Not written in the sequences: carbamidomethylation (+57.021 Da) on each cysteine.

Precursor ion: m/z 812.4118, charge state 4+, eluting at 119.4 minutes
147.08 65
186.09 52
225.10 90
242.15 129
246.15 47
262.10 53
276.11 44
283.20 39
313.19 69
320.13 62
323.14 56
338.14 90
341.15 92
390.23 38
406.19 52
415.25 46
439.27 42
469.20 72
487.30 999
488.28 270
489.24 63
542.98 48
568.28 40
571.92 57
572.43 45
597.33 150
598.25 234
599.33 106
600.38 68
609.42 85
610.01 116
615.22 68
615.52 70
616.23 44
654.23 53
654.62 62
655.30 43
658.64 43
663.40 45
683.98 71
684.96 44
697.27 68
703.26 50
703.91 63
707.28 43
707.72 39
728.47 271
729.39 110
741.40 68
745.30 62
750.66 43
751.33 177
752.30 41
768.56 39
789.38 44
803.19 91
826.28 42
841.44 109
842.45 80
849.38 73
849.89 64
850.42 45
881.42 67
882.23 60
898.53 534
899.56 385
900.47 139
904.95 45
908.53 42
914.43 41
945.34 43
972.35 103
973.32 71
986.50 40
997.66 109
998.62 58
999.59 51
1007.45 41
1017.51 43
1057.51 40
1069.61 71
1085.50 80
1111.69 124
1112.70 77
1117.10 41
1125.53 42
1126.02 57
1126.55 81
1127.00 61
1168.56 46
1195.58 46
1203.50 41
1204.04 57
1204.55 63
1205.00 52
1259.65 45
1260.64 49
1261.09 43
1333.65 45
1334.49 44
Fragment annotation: y1 = 147.08; y2 = 246.15; y4 = 390.23; y5 = 487.30; y7 = 728.47; y8 = 841.44; y9 = 898.53; y10 = 997.66; y11 = 1111.69; b3 = 338.14; b4 = 439.27; b5 = 568.28; b6 = 697.27; b8 = 972.35; b9 = 1085.50; b11 = 1333.65; b14^2 = 849.38; b15^3 = 609.42; b18^2 = 1125.53; y6-H2O = 597.33; y6-NH3 = 598.25; b3-H2O = 320.13; y5 M+1 = 488.28; y6-NH3 M+1 = 599.33; y7 M+1 = 729.39; y9 M+1 = 899.56; b8 M+1 = 973.32; y10 M+1 = 998.62; y11 M+1 = 1112.70; b11 M+1 = 1334.49
Peptide candidates:
* ISHTEEDCLTFKVHQYFNVGLIQPGSVK: confident, 99%
Mods: only the fixed ones | Formula: C146H224N38O44S | Calculated monoisotopic mass: 3245.6179 Da | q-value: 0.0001 | Protein match: Complement C3 (C3, P01027) | Organism: Mus musculus | Order not fixed by the main ion series: I1-H3, D7-C8, T10-F11, K12-H14, Y16-F17, I22-Q23, G25-S26

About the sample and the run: The sample analysed here came from Mus musculus. The enzyme used for digestion was trypsin. The fragment scans are low resolution (about ±0.5 m/z).